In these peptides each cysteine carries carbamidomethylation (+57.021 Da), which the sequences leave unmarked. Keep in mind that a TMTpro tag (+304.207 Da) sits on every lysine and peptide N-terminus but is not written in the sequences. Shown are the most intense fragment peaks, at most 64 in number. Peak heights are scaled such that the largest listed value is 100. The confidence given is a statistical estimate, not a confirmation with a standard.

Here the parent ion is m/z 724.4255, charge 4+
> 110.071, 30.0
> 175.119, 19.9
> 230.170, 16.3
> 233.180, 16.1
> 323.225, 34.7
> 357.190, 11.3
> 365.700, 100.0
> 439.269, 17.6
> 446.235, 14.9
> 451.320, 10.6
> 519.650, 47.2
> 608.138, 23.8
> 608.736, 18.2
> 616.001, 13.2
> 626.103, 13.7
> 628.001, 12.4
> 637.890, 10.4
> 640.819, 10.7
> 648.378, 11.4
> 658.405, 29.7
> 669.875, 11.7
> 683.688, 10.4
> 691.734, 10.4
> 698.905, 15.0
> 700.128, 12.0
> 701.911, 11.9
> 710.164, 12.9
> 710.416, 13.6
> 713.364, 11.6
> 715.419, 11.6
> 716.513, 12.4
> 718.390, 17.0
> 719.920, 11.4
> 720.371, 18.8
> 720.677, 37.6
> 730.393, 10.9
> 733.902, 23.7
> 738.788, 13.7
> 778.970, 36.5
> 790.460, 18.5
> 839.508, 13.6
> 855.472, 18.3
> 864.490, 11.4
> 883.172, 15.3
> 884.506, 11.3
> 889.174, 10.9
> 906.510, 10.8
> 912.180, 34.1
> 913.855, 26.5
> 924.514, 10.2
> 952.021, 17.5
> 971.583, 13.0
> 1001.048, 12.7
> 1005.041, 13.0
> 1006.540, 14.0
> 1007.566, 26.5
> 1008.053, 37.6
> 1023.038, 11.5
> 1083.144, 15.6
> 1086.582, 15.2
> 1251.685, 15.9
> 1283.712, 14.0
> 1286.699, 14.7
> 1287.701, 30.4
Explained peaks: 175.119 y1 +R; 446.235 y4 +PSS; 730.393 y6 +QR; 365.700 y6 2+; 669.875 y12 2+; 733.902 y13 2+ +Q; 616.001 y16 3+ +HEL; 1023.038 y19 2+ +AAG; 658.405 b7 2+; 439.269 b7 3+; 778.970 b9 2+ +LQ; 519.650 b9 3+; 1083.144 b15 2+; 713.364 y6-NH3; 357.190 y6-NH3 2+; 719.920 parent-H2O 4+; 110.071 imm H
Proposed sequence: KLAAGHELQPLAIVDQRPSSR [probable]
Elemental formula: C115[13C]14H218N34[15N]4O36 | Calculated mass: 2893.6747 Da | Precursor mass error: -0.6 ppm | Measured neutral mass: 2893.673 Da

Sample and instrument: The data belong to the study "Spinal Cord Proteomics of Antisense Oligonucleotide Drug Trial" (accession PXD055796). Sampled organism(s): Homo sapiens. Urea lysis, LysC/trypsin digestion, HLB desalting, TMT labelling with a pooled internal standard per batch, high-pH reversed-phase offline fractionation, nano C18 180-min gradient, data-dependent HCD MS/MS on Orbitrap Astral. Experimental condition: run type: fraction series; material: spinal cord tissue; extract: high-pH reversed-phase peptide fraction; fraction: 23. The protease here was trypsin. Note that the data were acquired on Orbitrap Astral with HCD fragmentation.